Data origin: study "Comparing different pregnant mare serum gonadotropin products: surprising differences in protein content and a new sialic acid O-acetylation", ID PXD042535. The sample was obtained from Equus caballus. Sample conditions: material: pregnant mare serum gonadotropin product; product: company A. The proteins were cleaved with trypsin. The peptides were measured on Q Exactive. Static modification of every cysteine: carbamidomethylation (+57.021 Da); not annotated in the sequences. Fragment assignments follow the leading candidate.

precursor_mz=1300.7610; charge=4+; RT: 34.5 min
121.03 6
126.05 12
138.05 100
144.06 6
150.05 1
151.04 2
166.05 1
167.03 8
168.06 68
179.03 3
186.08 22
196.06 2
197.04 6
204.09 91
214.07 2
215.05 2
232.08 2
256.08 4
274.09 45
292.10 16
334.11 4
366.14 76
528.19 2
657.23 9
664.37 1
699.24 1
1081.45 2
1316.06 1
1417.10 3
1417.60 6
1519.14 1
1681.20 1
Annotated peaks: no ion series assigned
Putative IDs: no confident match